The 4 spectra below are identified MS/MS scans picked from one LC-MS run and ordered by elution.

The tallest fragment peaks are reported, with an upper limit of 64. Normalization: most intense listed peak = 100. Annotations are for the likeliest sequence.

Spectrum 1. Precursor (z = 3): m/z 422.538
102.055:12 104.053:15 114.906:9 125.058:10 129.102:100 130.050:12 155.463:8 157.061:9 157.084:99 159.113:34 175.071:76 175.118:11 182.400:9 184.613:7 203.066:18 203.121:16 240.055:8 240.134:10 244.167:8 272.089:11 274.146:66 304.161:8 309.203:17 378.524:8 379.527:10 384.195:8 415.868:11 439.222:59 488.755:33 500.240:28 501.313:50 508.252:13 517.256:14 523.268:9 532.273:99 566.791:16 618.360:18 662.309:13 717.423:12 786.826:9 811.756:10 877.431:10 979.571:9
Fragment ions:
y(1)+ +R 175.118
y(2)+ +E 304.161
y(4)++ +DK 274.146
y(5)+ +D 662.309
y(7)+ +SK 877.431
y(7)++ 439.222
y(8)++ +V 488.755
y(9)++ +S 532.273
y(10)+++ +S 384.195
b(2)+ +DS 203.066
y(9)-H2O++ 523.268
b(3)-H2O+ 272.089
a(2)+ 175.071
imm(E) 102.055
Best match: DSSVSKDDKER
Estimated confidence: high
Chemical formula: C49H84N16O23

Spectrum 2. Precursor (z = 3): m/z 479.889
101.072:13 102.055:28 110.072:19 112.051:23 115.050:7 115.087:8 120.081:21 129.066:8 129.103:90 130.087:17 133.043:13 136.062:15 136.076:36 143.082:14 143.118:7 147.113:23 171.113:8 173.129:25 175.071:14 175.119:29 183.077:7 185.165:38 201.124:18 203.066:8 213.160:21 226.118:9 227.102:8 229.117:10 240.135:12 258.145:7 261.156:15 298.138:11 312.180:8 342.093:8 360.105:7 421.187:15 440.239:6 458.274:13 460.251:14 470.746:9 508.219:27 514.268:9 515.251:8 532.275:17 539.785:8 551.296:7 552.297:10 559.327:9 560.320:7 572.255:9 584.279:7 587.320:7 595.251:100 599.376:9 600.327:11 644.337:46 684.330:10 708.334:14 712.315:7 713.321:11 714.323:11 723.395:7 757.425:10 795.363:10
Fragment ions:
y(1)+ +K 147.113
y(2)+ +N 261.156
y(3)+ +C[+57.0215] 421.187
y(4)+ +S 508.219
y(5)+ +S 595.251
y(6)+ +I 708.334
y(7)+ +S 795.363
b(2)+ +IV 213.160
b(5)+ +EDD 572.255
y(1)-H2O+ 129.103
y(1)-NH3+ 130.087
b(7)-H2O+ 712.315
a(2)+ 185.165
EDD-H2O internal 342.093
EDD internal 360.105
imm(E) 102.055
imm(C(cam)) 133.043
Best match: IVEDDASISSC[+57.0215]NK
Estimated confidence: high
Chemical formula: C57H96N16O25S

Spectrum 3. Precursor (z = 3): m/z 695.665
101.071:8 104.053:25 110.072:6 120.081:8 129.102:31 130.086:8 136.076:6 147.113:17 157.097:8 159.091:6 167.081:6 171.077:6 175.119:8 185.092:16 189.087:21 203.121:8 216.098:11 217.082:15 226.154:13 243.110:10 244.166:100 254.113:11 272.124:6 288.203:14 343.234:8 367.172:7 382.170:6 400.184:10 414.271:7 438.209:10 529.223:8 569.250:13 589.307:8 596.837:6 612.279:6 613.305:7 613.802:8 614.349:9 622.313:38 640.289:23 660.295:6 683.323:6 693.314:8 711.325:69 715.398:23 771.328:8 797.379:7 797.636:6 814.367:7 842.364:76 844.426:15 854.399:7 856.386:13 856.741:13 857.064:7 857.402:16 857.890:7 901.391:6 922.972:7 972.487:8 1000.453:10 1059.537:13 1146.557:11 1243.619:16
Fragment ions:
y(1)+ +K 147.113
y(2)+ +P 244.166
y(3)+ +V 343.234
y(4)+ +A 414.271
y(6)+ +AE 614.349
y(7)+ +T 715.398
y(10)+ +SQE 1059.537
y(11)+ +S 1146.557
y(12)+ +P 1243.619
y(12)++ 622.313
b(4)+ 367.172
b(5)+ +A 438.209
b(6)+ +M 569.250
b(7)+ +A 640.289
b(8)+ +A 711.325
b(9)+ +M 842.364
y(1)-H2O+ 129.102
y(1)-NH3+ 130.086
y(2)-H2O+ 226.154
y(12)-H2O++ 613.305
y(12)-NH3++ 613.802
b(8)-H2O+ 693.314
a(9)+ 814.367
PS-CO internal 157.097
PS-H2O internal 167.081
PS internal 185.092
SQ internal 216.098
PSS-H2O internal 254.113
PSS internal 272.124
PSSQ internal 400.184
PSSQE internal 529.223
imm(Q) 101.071
imm(M) 104.053
imm(H) 110.072
Best match: ATGHAMAAMPSSQETAEAVPK
Estimated confidence: high
Chemical formula: C86H141N25O31S2

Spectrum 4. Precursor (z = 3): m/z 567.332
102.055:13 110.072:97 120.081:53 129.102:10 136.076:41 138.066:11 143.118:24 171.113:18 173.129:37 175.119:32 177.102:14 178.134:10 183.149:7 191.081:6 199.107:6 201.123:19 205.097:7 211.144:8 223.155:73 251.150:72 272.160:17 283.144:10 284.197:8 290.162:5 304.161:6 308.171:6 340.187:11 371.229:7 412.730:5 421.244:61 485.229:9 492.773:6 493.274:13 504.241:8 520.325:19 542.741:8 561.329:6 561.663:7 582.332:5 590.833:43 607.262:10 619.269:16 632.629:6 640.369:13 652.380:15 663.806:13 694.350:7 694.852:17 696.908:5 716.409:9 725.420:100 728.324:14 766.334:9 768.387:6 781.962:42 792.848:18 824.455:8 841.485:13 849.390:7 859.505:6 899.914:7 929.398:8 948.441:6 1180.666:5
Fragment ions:
y(1)+ +R 175.119
y(7)+ 841.485
y(7)++ 421.244
y(10)+ +PLE 1180.666
y(10)++ 590.833
y(11)++ +V 640.369
y(12)++ +L 696.908
y(13)++ +G 725.420
y(14)++ +L 781.962
b(2)+ +HL 251.150
b(3)+ +G 308.171
b(5)+ +LV 520.325
b(8)+ +PLE 859.505
y(7)-NH3+ 824.455
y(7)-NH3++ 412.730
y(13)-H2O++ 716.409
b(3)-H2O+ 290.162
a(2)+ 223.155
prec-H2O+++ 561.329
LG-CO internal 143.118
LG internal 171.113
PL-CO internal 183.149
PL internal 211.144
LGL internal 284.197
PLE internal 340.187
imm(E) 102.055
imm(H) 110.072
prec-H2O+++ isotope 561.663
Best match: HLGLVPLEPGGWLRR
Estimated confidence: high
Chemical formula: C79H126N24O18

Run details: Source species: Homo sapiens. The study screens for substrates of the prolyl hydroxylase PHD3 and the asparaginyl hydroxylase FIH in HEK293T cells, using DMOG to trap enzyme-substrate complexes. V5-tagged hydroxylases or an empty vector were overexpressed, with or without DMOG, then immunoprecipitated and analysed by label-free quantitative interaction proteomics. Sample details: strain: HEK293T; medium: DMEM with 10% fetal calf serum and 2 mM glutamine; method: Q Exactive, HCD, label-free. Protein cleavage by trypsin. Fragmentation: HCD.